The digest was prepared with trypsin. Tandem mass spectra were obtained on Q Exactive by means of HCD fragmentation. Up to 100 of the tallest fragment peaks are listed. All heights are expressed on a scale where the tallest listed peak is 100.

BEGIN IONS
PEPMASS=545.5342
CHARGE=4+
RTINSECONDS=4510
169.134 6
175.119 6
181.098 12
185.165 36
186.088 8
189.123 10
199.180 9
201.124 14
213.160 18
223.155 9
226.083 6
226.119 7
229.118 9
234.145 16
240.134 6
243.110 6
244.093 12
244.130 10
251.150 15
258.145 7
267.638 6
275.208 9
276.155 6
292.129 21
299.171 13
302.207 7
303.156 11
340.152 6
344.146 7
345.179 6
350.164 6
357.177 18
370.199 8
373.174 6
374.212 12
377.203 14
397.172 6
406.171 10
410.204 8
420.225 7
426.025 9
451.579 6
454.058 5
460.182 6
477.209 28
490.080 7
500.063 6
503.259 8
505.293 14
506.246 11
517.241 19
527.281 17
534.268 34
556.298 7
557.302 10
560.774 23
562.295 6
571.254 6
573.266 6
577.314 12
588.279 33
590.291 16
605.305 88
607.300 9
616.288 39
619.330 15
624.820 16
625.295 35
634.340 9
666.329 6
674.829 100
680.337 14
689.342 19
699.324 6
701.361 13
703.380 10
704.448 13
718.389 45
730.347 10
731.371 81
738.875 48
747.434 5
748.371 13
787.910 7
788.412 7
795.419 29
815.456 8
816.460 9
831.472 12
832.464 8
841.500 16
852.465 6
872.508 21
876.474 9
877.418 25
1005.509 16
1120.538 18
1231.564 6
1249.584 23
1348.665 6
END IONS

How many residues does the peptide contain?
A total of 18 residues.

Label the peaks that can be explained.
m/z 185.17: internal IV-CO
m/z 186.09: internal NA
m/z 201.12: internal VE-CO
m/z 213.16: internal IV
m/z 229.12: internal VE
m/z 243.11: internal QN
m/z 244.13: internal DK
m/z 258.15: y2-H2O
m/z 267.64: b4++
m/z 276.16: y2
m/z 292.13: internal YQ
m/z 299.17: internal NAI
m/z 303.16: b5++
m/z 344.15: internal VED
m/z 373.17: internal EDK
m/z 377.20: y3
m/z 406.17: internal YQN
m/z 420.23: b3
m/z 477.21: internal YQNA
m/z 503.26: y8++
m/z 506.25: y4
m/z 517.24: b4-NH3
m/z 534.27: b4
m/z 560.77: y9++
m/z 577.31: a5
m/z 588.28: b5-NH3
m/z 605.31: b5
m/z 616.29: y10-H2O++
m/z 619.33: y5
m/z 625.30: y10++
m/z 674.83: y11++
m/z 701.36: b6-NH3
m/z 718.39: b6
m/z 731.37: y12++
m/z 748.37: y6
m/z 787.91: y13++
m/z 788.41: y13++ M+1
m/z 831.47: b7
m/z 877.42: y7
m/z 1005.51: y8
m/z 1120.54: y9
m/z 1231.56: y10-H2O
m/z 1249.58: y10

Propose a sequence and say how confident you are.
KYQNAIIVEDKEELETEK (prob. 0.99)

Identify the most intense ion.
m/z 674.829 corresponds to y11++, i.e. the last 11 residues (VEDKEELETEK), charge 2+.

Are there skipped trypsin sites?
2, after K1 and K11.